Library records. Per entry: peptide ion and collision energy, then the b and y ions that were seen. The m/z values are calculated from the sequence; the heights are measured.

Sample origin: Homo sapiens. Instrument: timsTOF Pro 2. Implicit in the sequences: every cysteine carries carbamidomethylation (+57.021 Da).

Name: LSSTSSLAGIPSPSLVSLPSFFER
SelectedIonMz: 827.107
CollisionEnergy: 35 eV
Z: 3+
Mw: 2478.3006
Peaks
288.155 660 (b3)
676.351 434 (b7)
685.330 786 (y5)
747.388 252 (b8)
781.914 648 (y14(2+))
782.383 893 (y6)
895.467 1000 (y7)
902.486 660 (y17(2+))
917.494 566 (b10)
982.499 239 (y8)
1081.568 182 (y9)
1101.579 459 (b12)
1281.684 503 (y11)
$$$$

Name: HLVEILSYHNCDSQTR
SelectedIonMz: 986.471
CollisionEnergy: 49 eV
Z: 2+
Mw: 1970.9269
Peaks
251.150 1000 (b2)
350.219 271 (b3)
479.261 609 (b4)
491.257 284 (y4)
592.345 298 (b5)
705.429 418 (b6)
766.315 524 (y6)
792.461 298 (b7)
880.358 427 (y7)
1017.417 196 (y8)
1092.584 293 (b9)
1180.480 396 (y9)
1267.512 409 (y10)
1380.596 355 (y11)
1481.684 373 (b12)
$$$$

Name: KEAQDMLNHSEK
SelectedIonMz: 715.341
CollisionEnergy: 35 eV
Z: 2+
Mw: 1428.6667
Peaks
572.267 614 (b5)
703.308 355 (b6)
727.373 1000 (y6)
816.392 349 (b7)
858.414 783 (y7)
930.435 452 (b8)
973.441 645 (y8)
1067.494 518 (b9)
1172.536 313 (y10)
$$$$

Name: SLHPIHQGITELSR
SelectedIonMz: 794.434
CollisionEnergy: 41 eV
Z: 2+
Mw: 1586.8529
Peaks
338.182 709 (b3)
548.319 440 (b5)
605.325 918 (y5)
685.378 336 (b6)
718.409 888 (y6)
775.431 1000 (y7)
813.437 492 (b7)
903.489 642 (y8)
1040.548 1000 (y9)
1153.632 575 (y10)
1250.685 791 (y11)
$$$$

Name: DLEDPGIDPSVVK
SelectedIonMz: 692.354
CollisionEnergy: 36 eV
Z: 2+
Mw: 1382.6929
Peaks
358.161 791 (b3)
473.188 328 (b4)
529.334 1000 (y5)
570.241 271 (b5)
644.361 593 (y6)
740.346 712 (b7)
814.467 333 (y8)
911.520 542 (y9)
1026.547 282 (y10)
1155.589 215 (y11)
$$$$

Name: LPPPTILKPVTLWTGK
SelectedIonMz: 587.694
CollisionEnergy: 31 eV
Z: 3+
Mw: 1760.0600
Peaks
305.182 279 (y3)
308.197 461 (b3)
451.261 918 (y8(2+))
491.261 129 (y4)
506.297 232 (b5)
571.850 401 (y10(2+))
604.345 445 (y5)
619.381 276 (b6)
678.916 373 (y12(2+))
705.393 552 (y6)
727.443 423 (y13(2+))
728.950 310 (b13(2+))
732.465 188 (b7)
775.969 420 (y14(2+))
804.461 113 (y7)
824.495 1000 (y15(2+))
860.560 279 (b8)
901.514 285 (y8)
1029.609 125 (y9)
1255.777 154 (y11)
1453.878 97 (y13)
$$$$

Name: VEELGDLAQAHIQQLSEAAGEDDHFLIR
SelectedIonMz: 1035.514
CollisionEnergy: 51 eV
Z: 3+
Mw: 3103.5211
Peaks
229.118 278 (b2)
288.203 214 (y2)
358.161 219 (b3)
401.287 626 (y3)
471.245 287 (b4)
528.266 216 (b5)
548.355 368 (y4)
582.288 292 (b11(2+))
622.307 56 (y11(2+))
643.293 449 (b6)
685.414 1000 (y5)
686.828 306 (y12(2+))
702.859 390 (b13(2+))
730.344 289 (y13(2+))
756.377 343 (b7)
786.886 399 (y14(2+))
800.441 281 (y6)
823.431 146 (b15(2+))
827.415 267 (b8)
850.916 180 (y15(2+))
866.947 230 (b16(2+))
914.945 244 (y16(2+))
915.468 483 (y7)
931.468 169 (b17(2+))
955.473 494 (b9)
966.987 345 (b18(2+))
971.487 278 (y17(2+))
1026.510 214 (b10)
1040.016 298 (y18(2+))
1044.511 225 (y8)
1075.535 239 (y19(2+))
1101.532 388 (y9)
1139.564 211 (y20(2+))
1172.569 107 (y10)
1175.083 553 (y21(2+))
1231.625 244 (y22(2+))
1243.607 202 (y11)
1276.653 188 (b12)
1289.138 272 (y23(2+))
1317.649 230 (y24(2+))
1372.649 59 (y12)
1374.191 194 (y25(2+))
1438.712 244 (y26(2+))
1459.681 247 (y13)
1503.234 256 (y27(2+))
1572.765 135 (y14)
1700.824 25 (y15)
$$$$

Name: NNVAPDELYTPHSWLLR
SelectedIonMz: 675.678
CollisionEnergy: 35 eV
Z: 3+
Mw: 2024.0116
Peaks
328.162 768 (b3)
454.759 736 (y7(2+))
587.366 171 (y4)
676.318 1000 (b12(2+))
765.391 938 (y12(2+))
813.917 946 (y13(2+))
908.510 419 (y7)
1009.558 357 (y8)
1172.621 465 (y9)
$$$$

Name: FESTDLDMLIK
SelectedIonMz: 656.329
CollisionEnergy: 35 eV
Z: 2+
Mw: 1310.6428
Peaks
277.118 327 (b2)
504.321 1000 (y4)
580.225 149 (b5)
619.348 486 (y5)
693.309 394 (b6)
732.432 385 (y6)
847.459 365 (y7)
948.507 269 (y8)
1035.539 216 (y9)
1164.582 399 (y10)
$$$$

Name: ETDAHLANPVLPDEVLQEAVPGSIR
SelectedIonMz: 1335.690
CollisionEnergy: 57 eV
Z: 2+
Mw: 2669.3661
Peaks
529.309 460 (y5)
554.221 793 (b5)
667.305 707 (b6)
699.415 387 (y7)
738.342 540 (b7)
852.385 1000 (b8)
956.516 867 (y9)
1168.668 160 (y11)
1509.791 393 (y14)
$$$$